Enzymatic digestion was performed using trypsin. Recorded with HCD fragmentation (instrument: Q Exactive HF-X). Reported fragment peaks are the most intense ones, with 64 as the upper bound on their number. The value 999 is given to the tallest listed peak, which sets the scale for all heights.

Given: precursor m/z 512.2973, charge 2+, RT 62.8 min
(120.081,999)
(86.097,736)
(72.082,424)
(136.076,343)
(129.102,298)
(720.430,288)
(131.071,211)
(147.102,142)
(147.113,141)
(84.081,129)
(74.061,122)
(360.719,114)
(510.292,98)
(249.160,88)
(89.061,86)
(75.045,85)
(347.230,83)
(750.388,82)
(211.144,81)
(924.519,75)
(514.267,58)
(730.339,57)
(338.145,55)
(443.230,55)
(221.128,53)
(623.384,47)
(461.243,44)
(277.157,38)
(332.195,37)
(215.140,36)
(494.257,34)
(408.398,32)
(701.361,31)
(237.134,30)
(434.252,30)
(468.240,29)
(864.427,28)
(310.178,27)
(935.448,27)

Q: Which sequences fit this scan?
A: VGFPIYSIK
Match probability: 99%

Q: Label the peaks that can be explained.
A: [(120.081, "imm F"), (86.097, "imm L/I"), (72.082, "imm V"), (136.076, "imm Y"), (129.102, "a2"), (720.430, "y6"), (147.113, "y1"), (84.081, "imm K-NH3"), (360.719, "y6^2+"), (510.292, "y4"), (249.160, "int. IY-CO"), (347.230, "y3"), (211.144, "int. PI"), (924.519, "y8"), (623.384, "y5"), (461.243, "int. PIYS"), (277.157, "int. IY"), (434.252, "y7^2+")]

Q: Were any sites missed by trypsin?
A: Count: 0.

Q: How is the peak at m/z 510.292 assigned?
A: The peak at m/z 510.292 is the ion y4, which here means the last 4 residues (YSIK), charge 1+.